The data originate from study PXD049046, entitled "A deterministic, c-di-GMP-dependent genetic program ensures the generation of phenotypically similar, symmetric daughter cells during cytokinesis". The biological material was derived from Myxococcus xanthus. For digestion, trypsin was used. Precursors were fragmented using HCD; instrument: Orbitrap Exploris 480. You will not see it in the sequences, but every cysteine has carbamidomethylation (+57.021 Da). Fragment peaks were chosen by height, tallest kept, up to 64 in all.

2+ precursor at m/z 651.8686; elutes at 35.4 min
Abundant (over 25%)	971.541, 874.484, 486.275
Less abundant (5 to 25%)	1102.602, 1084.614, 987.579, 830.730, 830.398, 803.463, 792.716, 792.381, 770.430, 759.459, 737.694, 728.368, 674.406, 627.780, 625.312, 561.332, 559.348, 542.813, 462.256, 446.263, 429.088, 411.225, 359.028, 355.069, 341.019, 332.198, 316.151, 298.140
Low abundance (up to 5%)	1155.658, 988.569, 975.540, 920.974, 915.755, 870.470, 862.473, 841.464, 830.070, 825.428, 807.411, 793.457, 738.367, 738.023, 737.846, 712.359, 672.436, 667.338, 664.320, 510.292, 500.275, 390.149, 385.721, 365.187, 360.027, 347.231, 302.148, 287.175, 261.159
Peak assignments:
y3 347.231
y4 462.256
y5 561.332
y6 674.406
y7 803.463
y8 874.484
y9 971.541
y9(2+) 486.275
y10 1084.614
y10(2+) 542.813
y11 1155.658
b3 332.198
int PAE 298.140
int LPAE 411.225
int PAELV 510.292
Possible peptides:
1) FALPAELVDSLK (confident)
PTMs: none
Calculated mass: 1301.7231 Da
Matched intensity: 52%
Backbone bonds with an ion: 9 of 11
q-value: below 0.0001
Neutral mass: 1301.723 Da
Residues the ladder does not order: S10-K12
Looks chimeric with: SLDLDSIIAEVK, 2+, precursor 651.86. Ions: b3 316.151, y4 446.263, y5 559.348, y7 759.459, y9 987.579, y10 1102.602